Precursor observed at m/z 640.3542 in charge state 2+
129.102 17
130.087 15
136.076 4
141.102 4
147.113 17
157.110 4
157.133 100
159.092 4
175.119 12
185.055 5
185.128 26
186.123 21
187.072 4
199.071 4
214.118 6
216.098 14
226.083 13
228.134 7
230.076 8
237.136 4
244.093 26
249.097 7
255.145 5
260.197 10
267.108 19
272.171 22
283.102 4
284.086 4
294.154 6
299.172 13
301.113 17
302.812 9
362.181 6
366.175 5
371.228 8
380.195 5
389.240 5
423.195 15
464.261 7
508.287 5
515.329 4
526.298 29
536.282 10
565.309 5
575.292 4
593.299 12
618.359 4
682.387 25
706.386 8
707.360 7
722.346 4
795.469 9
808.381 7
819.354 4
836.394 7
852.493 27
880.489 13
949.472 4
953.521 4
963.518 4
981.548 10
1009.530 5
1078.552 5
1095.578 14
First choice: AINEGLGVHELK (very strong)
PTMs: none
Elemental formula: C56H94N16O18
Calculated mass: 1278.6932 Da
Precursor mass error: +0.5 ppm
Intensity explained: 67%
Backbone bonds with an ion: 9 of 11
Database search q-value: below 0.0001
From protein: Plasmid stability/partitioning protein (PMIP34, B1VJ75)
Position in protein: 184-195
Taxon: Proteus mirabilis
Residues whose order the peaks leave open: A1-I2, G7-V8
Annotation:
129.102 17 y1-H2O
130.087 15 y1-NH3
136.076 4 ?
141.102 4 ?
147.113 17 y1
157.110 4 ?
157.133 100 a2
159.092 4 ?
175.119 12 ?
185.055 5 ?
185.128 26 b2
186.123 21 ?
187.072 4 EG internal
199.071 4 ?
214.118 6 ?
216.098 14 NE-CO internal
226.083 13 NE-H2O internal
228.134 7 IN internal
230.076 8 ?
237.136 4 VH internal
244.093 26 NE internal
249.097 7 HE-H2O internal
255.145 5 ?
260.197 10 y2
267.108 19 HE internal
272.171 22 ?
283.102 4 NEG-H2O internal
284.086 4 ?
294.154 6 GVH internal
299.172 13 b3
301.113 17 NEG internal
302.812 9 ?
362.181 6 HEL-H2O internal
366.175 5 VHE internal
371.228 8 y3-H2O
380.195 5 HEL internal
389.240 5 y3
423.195 15 GVHE internal
464.261 7 ?
508.287 5 y4-H2O
515.329 4 ?
526.298 29 y4
536.282 10 ?
565.309 5 ?
575.292 4 ?
593.299 12 ?
618.359 4 ?
682.387 25 y6
706.386 8 ?
707.360 7 ?
722.346 4 ?
795.469 9 y7
808.381 7 ?
819.354 4 ?
836.394 7 ?
852.493 27 y8
880.489 13 ?
949.472 4 ?
953.521 4 ?
963.518 4 y9-H2O
981.548 10 ?
1009.530 5 ?
1078.552 5 y10-NH3
1095.578 14 y10

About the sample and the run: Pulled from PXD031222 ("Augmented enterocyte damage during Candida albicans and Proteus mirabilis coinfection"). Species listed for the study: Candida albicans and Proteus mirabilis HI4320. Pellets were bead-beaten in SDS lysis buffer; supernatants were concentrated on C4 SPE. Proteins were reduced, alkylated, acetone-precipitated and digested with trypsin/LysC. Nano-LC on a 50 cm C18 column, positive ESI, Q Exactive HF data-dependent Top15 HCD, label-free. The sample: strain: HI4320; medium: KBM cell culture medium; treatment: none (unconditioned medium); time: 5 h. Digested with trypsin. Spectra from Q Exactive HF.